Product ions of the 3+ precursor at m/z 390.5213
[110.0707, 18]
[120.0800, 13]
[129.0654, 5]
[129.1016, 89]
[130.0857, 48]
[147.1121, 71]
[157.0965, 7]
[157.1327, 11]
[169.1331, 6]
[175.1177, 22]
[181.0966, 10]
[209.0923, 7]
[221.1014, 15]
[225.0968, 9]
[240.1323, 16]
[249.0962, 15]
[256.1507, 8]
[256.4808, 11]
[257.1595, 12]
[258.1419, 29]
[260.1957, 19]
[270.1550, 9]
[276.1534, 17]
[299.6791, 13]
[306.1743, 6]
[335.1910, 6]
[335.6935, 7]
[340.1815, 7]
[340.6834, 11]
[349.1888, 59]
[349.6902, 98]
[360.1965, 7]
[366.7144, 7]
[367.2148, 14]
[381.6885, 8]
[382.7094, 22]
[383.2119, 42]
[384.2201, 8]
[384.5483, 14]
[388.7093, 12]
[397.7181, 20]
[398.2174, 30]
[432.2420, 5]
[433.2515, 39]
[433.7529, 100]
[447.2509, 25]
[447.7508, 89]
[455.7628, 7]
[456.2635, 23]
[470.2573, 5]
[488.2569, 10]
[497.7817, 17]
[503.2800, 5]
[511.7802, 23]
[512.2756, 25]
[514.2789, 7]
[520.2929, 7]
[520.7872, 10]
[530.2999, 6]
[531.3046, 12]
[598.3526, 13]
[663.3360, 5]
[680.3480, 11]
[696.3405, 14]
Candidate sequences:
1. SPSHSGNAGDLK (0.90)
Chemical formula: C47H76N16O19; Calculated mass: 1168.5473 Da; Mass error: -4.4 ppm; Explained intensity: 20%; Cleavages seen: 4 of 11; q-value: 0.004; Protein: Protein bicaudal C homolog 1 (BICC1, Q9H694); Order not shown by the fragments: S1-N7, G9-D10
Peak assignments: {"y1 +K": 147.1121, "y2 +L": 260.1957, "y4 +GD": 432.2420, "y5 +A": 503.2800, "y1-H2O": 129.1016, "y1-NH3": 130.0857, "a2": 157.0965, "H immonium": 110.0707}

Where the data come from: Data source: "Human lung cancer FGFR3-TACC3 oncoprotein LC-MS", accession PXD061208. Sampled organism(s): Homo sapiens. Digestion was done with trypsin. Spectra were recorded on Orbitrap Exploris 480 using HCD fragmentation.